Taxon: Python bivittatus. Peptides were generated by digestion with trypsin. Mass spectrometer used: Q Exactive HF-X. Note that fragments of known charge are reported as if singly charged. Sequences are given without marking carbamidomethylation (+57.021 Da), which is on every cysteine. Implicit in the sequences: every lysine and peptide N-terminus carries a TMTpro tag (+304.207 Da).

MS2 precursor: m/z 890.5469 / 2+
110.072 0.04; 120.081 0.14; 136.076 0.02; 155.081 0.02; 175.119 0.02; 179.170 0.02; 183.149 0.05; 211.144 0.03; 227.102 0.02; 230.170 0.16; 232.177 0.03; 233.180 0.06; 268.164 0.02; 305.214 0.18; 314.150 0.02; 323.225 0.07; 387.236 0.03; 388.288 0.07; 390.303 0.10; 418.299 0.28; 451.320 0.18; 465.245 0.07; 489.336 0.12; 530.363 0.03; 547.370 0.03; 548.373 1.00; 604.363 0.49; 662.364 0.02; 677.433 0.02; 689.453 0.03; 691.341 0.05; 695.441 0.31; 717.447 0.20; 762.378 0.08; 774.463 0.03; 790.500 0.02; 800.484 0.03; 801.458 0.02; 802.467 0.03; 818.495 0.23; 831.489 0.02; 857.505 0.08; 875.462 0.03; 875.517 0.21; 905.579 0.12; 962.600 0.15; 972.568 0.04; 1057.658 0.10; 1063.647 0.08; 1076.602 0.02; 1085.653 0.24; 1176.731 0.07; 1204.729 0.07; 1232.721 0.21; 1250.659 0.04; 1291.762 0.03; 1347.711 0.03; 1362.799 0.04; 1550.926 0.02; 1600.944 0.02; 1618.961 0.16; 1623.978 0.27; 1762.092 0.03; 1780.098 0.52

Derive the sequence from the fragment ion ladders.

The precursor ion (m/z 890.5469, charge 2+) has a neutral mass of 1779.079 Da.

The y-ion series, read from the C-terminus, with a start of 19.018 (water plus a proton):
y1 451.320: +432.302 = K(+304.21)
y2 548.373: +97.053 = P
y3 695.441: +147.068 = F
y5 905.579: +210.138 = a gap that may be L/I + P (this step gives no order)
y6 962.600: +57.021 = G
y7 1063.647: +101.047 = T
y8 1176.731: +113.084 = L/I
y9 1291.762: +115.031 = D
y10 1362.799: +71.037 = A
From the end of the y ladder to the whole peptide (MH+): 417.29 = L/I with the terminal +304.21

b series (read from the N-terminus; start 1.007, a proton):
b1 418.299: +417.292 = L/I with the terminal +304.21
b2 489.336: +71.037 = A
b3 604.363: +115.027 = D
b4 717.447: +113.084 = L/I
b5 818.495: +101.048 = T
b6 875.517: +57.022 = G
b7 972.568: +97.051 = P
b8 1085.653: +113.085 = L/I
b9 1232.721: +147.068 = F
MH+ less water exceeds the last b ion by 529.35, corresponding to a gap that may be K(+304.21) + P (this step gives no order)

Peptide matched to the spectrum: LADLTGPIFPK, computed mass 1779.079 Da. These steps cannot tell L from I.

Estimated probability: 99%
Peak labels: {"120.08": "F immonium", "155.08": "GP internal", "183.15": "PI-28 internal", "211.14": "PI internal", "268.16": "GPI internal", "305.21": "intact tag", "390.30": "a1", "418.30": "b1", "451.32": "y1", "489.34": "b2", "530.36": "y2-18", "548.37": "y2", "604.36": "b3", "677.43": "y3-18", "689.45": "a4", "695.44": "y3", "717.45": "b4", "790.50": "a5", "800.48": "b5-18", "818.50": "b5", "857.51": "b6-18", "875.52": "b6", "905.58": "y5", "962.60": "y6", "972.57": "b7", "1057.66": "a8", "1063.65": "y7", "1085.65": "b8", "1176.73": "y8", "1204.73": "a9", "1232.72": "b9", "1291.76": "y9", "1362.80": "y10", "1780.10": "prec"}